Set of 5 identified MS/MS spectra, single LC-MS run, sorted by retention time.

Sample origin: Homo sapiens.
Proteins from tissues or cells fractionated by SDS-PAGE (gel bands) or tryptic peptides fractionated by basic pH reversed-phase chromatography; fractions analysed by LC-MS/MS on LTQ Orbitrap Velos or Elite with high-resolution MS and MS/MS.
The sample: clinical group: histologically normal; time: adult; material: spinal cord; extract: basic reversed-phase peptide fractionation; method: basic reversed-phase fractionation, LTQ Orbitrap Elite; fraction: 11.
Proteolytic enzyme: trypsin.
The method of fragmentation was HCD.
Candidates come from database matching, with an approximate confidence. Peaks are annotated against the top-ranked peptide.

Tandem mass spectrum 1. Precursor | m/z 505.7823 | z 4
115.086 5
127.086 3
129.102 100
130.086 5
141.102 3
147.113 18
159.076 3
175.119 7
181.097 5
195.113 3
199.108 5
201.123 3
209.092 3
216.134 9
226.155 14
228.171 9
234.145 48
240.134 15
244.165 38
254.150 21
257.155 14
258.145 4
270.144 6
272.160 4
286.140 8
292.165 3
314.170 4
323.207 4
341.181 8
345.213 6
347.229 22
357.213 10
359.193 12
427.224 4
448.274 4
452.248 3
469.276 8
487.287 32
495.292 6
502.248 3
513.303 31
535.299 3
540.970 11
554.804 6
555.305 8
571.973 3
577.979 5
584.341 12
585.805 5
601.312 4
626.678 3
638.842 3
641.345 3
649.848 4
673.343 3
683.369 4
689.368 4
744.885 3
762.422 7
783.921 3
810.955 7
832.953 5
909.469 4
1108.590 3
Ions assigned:
y1: 147.113
y2: 244.165
y3: 345.213
y5: 513.303
y5^2: 257.155
y6: 584.341
y11^2: 585.805
y12^2: 649.848
y14^2: 762.422
y15^2: 810.955
y15^3: 540.970
y17^3: 626.678
y1-18: 129.102
y1-17: 130.086
y2-18: 226.155
y5-18: 495.292
b2-17: 254.150
b2-18^2: 127.086
b4-18^2: 240.134
a1: 115.086
internal PAT: 270.144
internal PPK: 323.207
internal APAT: 341.181
internal KEPP: 452.248
internal PKKAEE: 683.369
Possible sequences:
  (carb)-VKEPPKKAEEEKAPATPK (very strong)
Mods: carbamylation on the N-terminus
Bonds covered: 10 of 17
Precursor neutral mass: 2019.100 Da
Order not shown by the fragments: K2-E3, P5-K6, A8-K12, P14-A15

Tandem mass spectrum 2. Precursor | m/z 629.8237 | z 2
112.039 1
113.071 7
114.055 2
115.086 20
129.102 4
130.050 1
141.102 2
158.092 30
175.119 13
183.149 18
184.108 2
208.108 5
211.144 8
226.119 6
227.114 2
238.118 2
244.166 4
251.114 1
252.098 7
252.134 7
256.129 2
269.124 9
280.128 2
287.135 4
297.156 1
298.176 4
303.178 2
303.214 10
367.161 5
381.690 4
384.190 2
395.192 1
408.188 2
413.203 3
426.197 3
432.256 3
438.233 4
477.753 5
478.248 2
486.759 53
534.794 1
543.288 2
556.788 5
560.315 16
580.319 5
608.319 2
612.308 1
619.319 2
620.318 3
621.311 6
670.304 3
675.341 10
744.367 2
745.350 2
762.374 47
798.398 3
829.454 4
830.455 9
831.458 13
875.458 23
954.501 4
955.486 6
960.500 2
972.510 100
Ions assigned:
y1: 175.119
y2: 303.214
y3: 432.256
y4: 560.315
y5: 675.341
y6: 762.374
y6^2: 381.690
y7: 875.458
y7^2: 438.233
y8: 972.510
y8^2: 486.759
y1-17: 158.092
y4-17: 543.288
y6-18: 744.367
y6-17: 745.350
y8-18: 954.501
y8-17: 955.486
y8-18^2: 477.753
y8-17^2: 478.248
precursor-17^2: 621.311
internal PL-28: 183.149
internal PL: 211.144
internal PLS: 298.176
internal PLSD: 413.203
internal PLSDQE: 670.304
Possible sequences:
  (carb)-SRPLSDQEKR (strong)
Mods: carbamylation on the N-terminus
Bonds covered: 8 of 9
Precursor neutral mass: 1257.633 Da
Order not shown by the fragments: S1-R2

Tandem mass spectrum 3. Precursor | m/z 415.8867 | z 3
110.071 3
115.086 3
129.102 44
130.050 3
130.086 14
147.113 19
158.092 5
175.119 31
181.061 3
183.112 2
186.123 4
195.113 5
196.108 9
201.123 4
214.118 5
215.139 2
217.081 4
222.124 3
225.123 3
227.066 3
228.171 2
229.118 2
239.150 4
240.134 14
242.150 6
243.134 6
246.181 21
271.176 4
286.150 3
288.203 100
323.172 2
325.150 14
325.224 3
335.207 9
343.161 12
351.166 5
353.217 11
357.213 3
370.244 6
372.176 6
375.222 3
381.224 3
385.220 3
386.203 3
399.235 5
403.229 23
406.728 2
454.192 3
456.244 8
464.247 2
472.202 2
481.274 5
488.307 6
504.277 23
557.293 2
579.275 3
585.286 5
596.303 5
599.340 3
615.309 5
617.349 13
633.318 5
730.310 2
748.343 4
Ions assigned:
y1: 175.119
y2: 288.203
y3: 403.229
y4: 504.277
y5: 633.318
y6: 748.343
b3: 370.244
y1-17: 158.092
y2-17: 271.176
y3-18: 385.220
y3-17: 386.203
y5-18: 615.309
b2-18: 239.150
b2-17: 240.134
b3-17: 353.217
b4-17: 481.274
b5-17: 596.303
internal N(deam)L-28: 201.123
internal TN(deam): 217.081
internal N(deam)L: 229.118
internal LQ: 242.150
Possible sequences:
  QKLQDETN(deam)LR (very strong)
Mods: deamidation on N8
Bonds covered: 7 of 9
Precursor neutral mass: 1244.638 Da
Order not shown by the fragments: Q1-L3

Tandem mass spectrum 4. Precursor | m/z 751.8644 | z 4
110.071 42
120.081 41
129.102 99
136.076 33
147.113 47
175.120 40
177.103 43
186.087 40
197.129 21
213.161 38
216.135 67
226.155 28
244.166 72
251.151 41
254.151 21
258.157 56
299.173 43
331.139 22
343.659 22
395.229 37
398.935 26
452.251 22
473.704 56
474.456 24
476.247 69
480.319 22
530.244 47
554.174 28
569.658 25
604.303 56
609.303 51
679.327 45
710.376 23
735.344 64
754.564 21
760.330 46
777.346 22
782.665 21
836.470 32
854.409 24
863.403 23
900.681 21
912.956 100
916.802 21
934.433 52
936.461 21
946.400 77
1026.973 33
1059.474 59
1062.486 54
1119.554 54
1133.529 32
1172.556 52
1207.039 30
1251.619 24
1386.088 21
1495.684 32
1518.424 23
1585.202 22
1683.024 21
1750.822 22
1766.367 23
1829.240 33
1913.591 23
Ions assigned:
y1: 175.120
y4: 476.247
y5: 604.303
y6: 735.344
y7: 863.403
y8: 934.433
y9: 1062.486
y10: 1133.529
b5^2: 331.139
b6: 760.330
b8: 946.400
b8^2: 473.704
b9: 1059.474
b9^2: 530.244
b10: 1172.556
b12^2: 679.327
y2-18: 258.157
b20-17^2: 1026.973
internal LGQ: 299.173
imm(H): 110.071
Possible sequences:
  HHQEEVGELLGQIQGSGAAQAQMQAETR at M+1 (strong)
Mods: none
Bonds covered: 14 of 27
Precursor neutral mass: 3003.428 Da (M+1 peak)
Order not shown by the fragments: H1-E5, G7-E8, G11-Q12, I13-A18, A25-T27

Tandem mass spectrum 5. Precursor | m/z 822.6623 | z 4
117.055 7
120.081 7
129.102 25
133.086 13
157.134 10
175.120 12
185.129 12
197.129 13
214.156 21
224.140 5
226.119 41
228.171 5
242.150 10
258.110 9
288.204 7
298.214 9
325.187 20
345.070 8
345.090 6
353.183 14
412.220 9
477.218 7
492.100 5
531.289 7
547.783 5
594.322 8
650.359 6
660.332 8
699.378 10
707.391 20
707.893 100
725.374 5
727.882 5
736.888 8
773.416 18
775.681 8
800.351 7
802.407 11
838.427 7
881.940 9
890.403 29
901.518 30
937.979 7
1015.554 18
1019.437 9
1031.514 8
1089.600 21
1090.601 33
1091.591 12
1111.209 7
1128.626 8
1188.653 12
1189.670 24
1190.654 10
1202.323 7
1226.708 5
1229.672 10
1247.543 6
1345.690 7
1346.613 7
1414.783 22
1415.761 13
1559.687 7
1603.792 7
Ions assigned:
y1: 175.120
y2: 288.204
y4: 531.289
y5: 660.332
y6: 773.416
y7: 901.518
y8: 1015.554
y9: 1128.626
y10: 1229.672
y12^2: 736.888
y13: 1603.792
y13^2: 802.407
y16^2: 937.979
b2: 242.150
y12-18^2: 727.882
b2-18: 224.140
b3-17: 353.183
b5-18: 594.322
b9-18^2: 547.783
a2: 214.156
Possible sequences:
  QLQELEDKQNADISAMQDTINKLENELR at M+1 (strong)
Mods: none
Bonds covered: 13 of 27
Precursor neutral mass: 3286.620 Da (M+1 peak)
Order not shown by the fragments: Q1-L2, Q3-D12, I13-A15, Q17-D18, N25-E26